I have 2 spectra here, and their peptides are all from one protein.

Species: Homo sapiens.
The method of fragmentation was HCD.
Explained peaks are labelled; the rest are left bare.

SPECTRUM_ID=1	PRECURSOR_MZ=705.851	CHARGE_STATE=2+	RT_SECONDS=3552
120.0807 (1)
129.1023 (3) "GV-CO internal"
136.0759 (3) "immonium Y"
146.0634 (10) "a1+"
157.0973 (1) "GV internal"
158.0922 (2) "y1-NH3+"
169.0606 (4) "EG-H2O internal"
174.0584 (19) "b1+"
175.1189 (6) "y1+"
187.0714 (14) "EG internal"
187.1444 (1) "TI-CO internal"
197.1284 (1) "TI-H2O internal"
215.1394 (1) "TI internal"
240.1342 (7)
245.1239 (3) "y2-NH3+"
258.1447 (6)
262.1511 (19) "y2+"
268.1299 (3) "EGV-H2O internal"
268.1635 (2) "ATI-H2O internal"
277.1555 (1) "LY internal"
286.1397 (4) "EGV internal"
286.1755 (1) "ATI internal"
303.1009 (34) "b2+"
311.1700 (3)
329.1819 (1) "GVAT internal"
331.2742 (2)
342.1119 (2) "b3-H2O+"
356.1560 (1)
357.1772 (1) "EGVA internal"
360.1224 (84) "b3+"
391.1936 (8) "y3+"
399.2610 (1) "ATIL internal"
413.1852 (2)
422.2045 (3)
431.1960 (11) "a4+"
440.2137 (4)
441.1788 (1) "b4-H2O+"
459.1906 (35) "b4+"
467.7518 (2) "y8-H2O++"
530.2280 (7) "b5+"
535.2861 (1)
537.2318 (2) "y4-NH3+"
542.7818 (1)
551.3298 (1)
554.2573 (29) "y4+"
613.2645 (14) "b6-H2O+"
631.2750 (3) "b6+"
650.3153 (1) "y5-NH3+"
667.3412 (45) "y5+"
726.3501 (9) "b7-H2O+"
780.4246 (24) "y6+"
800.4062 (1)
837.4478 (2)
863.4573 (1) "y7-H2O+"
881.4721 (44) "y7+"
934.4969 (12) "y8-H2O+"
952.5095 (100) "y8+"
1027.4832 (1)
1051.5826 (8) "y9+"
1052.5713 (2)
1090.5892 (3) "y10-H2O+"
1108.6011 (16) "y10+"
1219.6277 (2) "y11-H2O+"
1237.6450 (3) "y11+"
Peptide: (ac)-MEGVATILYESR [0.99]

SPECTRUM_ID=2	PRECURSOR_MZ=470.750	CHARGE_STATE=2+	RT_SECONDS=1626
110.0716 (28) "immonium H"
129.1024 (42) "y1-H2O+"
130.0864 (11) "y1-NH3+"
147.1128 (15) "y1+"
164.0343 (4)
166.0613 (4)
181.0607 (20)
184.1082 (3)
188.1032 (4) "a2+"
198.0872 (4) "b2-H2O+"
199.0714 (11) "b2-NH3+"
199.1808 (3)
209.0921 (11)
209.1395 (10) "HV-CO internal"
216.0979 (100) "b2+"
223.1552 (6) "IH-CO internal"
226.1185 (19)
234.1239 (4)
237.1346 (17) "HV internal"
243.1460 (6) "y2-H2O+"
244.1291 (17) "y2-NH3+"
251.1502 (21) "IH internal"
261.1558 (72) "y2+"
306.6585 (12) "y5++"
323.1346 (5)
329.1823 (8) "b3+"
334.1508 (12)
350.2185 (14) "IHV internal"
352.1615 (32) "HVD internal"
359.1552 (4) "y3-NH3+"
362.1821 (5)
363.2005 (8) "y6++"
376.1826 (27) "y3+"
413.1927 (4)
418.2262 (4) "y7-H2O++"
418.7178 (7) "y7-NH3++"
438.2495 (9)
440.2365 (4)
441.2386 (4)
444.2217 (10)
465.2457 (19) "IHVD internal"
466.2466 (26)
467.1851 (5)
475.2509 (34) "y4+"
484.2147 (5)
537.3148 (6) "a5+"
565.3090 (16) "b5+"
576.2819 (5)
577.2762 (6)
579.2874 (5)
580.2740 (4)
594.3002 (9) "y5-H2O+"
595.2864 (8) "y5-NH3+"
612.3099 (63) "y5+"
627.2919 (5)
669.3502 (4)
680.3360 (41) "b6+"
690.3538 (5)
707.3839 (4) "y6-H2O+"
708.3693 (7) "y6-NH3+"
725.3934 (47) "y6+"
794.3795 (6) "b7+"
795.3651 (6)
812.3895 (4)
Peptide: SQIHVDNK [0.90]

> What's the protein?
Cytochrome P450 27C1 (CYP27C1, Q4G0S4).

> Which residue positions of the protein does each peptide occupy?
MEGVATILYESR (228-239), SQIHVDNK (300-307).

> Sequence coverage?
Sequence coverage: 20/542 residues, 4%.